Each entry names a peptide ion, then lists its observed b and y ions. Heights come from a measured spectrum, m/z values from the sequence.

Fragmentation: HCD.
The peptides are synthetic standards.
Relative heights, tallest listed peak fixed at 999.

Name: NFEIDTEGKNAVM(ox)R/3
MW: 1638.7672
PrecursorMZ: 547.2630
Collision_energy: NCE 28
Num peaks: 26
175.1190 25 y_1
211.1150 2 y_3++
246.6336 3 y_4++
262.1186 203 b_2
303.6550 5 y_5++
322.1544 26 y_2
367.7025 9 y_6++
391.1612 113 b_3
396.2133 78 y_7++
421.2228 38 y_3
460.7346 33 y_8++
492.2599 37 y_4
504.2453 9 b_4
511.2584 186 y_9++
568.7719 461 y_10++
606.3028 93 y_5
619.2722 3 b_5
625.3139 696 y_11++
689.8352 999 y_12++
720.3199 4 b_6
734.3978 12 y_6
763.3694 108 y_13++
791.4193 52 y_7
920.4619 17 y_8
1021.5095 8 y_9
1136.5365 16 y_10

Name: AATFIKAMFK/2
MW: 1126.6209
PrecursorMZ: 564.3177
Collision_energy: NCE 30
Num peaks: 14
143.0815 235 b_2
147.1128 999 y_1
244.1292 296 b_3
294.1812 288 y_2
442.7568 251 y_7++
493.2806 931 y_8++
496.2588 199 y_4
528.7991 292 y_9++
624.3538 276 y_5
703.4138 70 b_7
737.4379 646 y_6
834.4542 92 b_8
884.5063 476 y_7
985.5540 319 y_8

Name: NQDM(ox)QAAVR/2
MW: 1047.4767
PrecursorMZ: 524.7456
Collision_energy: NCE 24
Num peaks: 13
175.1190 431 y_1
243.1088 577 b_2
274.1874 267 y_2
345.2245 281 y_3
358.1357 103 b_3
403.6949 82 y_7++
416.2616 246 y_4
467.7242 394 y_8++
505.1711 84 b_4
544.3202 168 y_5
691.3556 278 y_6
806.3825 999 y_7
874.3723 66 b_8

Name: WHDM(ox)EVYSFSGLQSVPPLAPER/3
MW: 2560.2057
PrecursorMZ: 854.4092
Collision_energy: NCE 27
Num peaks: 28
175.1190 21 y_1
324.1455 17 b_2
341.6978 42 y_6++
390.2242 382 y_7++
401.2143 63 y_3
472.2514 41 y_4
532.7108 9 b_8++
547.3036 5 y_10++
585.3355 9 y_5
649.7610 12 b_10++
678.2717 19 b_11++
682.3882 62 y_6
715.2504 15 b_5
734.8137 29 b_12++
779.4410 999 y_7
798.8430 15 b_13++
814.3188 61 b_6
842.3590 44 b_14++
878.5094 48 y_8
965.5414 97 y_9
977.3822 48 b_7
1064.4142 20 b_8
1093.6000 48 y_10
1211.4827 30 b_9
1298.5146 18 b_10
1355.5361 47 b_11
1468.6201 41 b_12
1782.7792 14 b_15

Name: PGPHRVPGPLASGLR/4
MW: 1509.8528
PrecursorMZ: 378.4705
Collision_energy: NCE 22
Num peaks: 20
155.0815 24 b_2
175.1190 122 y_1
216.6319 121 y_4++
252.1505 27 y_5++
266.8172 10 b_8+++
288.2030 189 y_2
299.1681 28 b_9+++
322.6850 31 b_6++
336.8628 17 b_10+++
345.2245 247 y_3
360.5418 13 b_11+++
385.7296 14 y_8++
399.7221 999 b_8++
432.2565 509 y_4
434.2560 41 y_9++
448.2485 222 b_9++
503.2936 349 y_5
504.7905 602 b_10++
540.3091 236 b_11++
616.3777 48 y_6

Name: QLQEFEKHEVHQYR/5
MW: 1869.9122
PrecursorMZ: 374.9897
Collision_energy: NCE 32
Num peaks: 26
175.1190 420 y_1
233.6241 22 y_3++
242.1499 83 b_2
302.1535 634 y_4++
323.4948 137 y_7+++
338.1823 548 y_2
351.6877 191 y_5++
370.2085 56 b_3
409.2073 49 y_9+++
416.2090 104 y_6++
452.2322 31 b_7++
458.2301 191 y_10+++
466.2408 999 y_3
469.2335 27 b_11+++
484.7385 939 y_7++
499.2511 19 b_4
501.2443 23 y_11+++
548.7859 165 y_8++
585.2829 10 b_9++
603.2997 664 y_4
613.3073 116 y_9++
686.8415 47 y_10++
702.3682 430 y_5
815.3920 20 y_12++
831.4108 410 y_6
968.4697 105 y_7